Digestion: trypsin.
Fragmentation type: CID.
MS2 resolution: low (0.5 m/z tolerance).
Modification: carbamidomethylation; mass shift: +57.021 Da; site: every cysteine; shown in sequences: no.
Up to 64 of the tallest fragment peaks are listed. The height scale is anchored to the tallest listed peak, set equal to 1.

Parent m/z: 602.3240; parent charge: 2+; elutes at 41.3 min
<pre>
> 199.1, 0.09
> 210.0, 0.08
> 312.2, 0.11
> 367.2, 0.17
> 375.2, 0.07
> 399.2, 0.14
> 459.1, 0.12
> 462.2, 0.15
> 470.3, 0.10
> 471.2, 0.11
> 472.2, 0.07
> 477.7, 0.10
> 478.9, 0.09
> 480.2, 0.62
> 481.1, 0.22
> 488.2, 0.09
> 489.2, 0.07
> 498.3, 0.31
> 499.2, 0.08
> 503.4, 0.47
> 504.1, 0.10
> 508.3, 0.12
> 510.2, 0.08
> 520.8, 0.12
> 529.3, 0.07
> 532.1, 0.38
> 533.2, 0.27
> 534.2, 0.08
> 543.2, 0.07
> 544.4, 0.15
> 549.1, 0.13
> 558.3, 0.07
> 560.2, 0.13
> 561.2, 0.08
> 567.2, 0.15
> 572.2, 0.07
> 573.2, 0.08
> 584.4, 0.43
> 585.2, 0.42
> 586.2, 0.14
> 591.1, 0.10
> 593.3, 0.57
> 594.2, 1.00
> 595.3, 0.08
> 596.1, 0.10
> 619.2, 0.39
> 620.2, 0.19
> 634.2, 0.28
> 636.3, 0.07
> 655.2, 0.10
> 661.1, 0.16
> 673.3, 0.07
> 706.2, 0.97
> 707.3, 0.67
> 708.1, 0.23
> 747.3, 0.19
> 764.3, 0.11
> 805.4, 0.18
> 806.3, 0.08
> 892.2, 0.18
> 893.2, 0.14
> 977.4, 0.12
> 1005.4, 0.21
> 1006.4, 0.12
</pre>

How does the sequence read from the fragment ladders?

With m/z 602.3240 and charge 2+, the precursor has a neutral mass of 1202.633 Da.

y series, read from the C-terminus, beginning at water plus a proton (19.018):
y? 532.1: +513.1 = a stretch of undetermined residues
y? 619.2: +87.1 = S
y? 706.2: +87.0 = S
y? 805.4: +99.2 = V
y? 892.2: +86.8 = S
y? 1005.4: +113.2 = L/I
Step from the last y ion to MH+: 198.2 = a gap that may be P + T, or V + V (this step gives no order)

Reading from the N-terminal end, the b series starts at a proton (1.007):
b2 199.1: +198.1 = a gap that may be P + T, or V + V (this step gives no order)
b3 312.2: +113.1 = L/I
b4 399.2: +87.0 = S
b5 498.3: +99.1 = V

Putting the steps together: (198.1 Da)LSVSS(513.1 Da). This is not a full sequence. Mass does not tell L from I, so L stands for either.

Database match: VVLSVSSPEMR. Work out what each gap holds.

Gap 198.1 -> VV (198.137)
Gap 513.1 -> PEMR (513.237)
The whole peptide comes to 1202.633 Da, against 1202.633 measured.

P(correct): 99%
Peak labels: 594.2 (parent-NH3++) | 706.2 (y6) | 480.2 (b5-H2O) | 593.3 (parent-H2O++) | 503.4 (y9++) | 619.2 (y5) | 532.1 (y4) | 498.3 (b5) | 481.1 (b5-H2O 13C) | 1005.4 (y9) | 620.2 (y5 13C) | 892.2 (y8) | 805.4 (y7) | 567.2 (b6-H2O) | 399.2 (b4) | 1006.4 (y9 13C) | 312.2 (b3) | 470.3 (a5) | 199.1 (b2) | 806.3 (y7 13C) | 499.2 (b5 13C)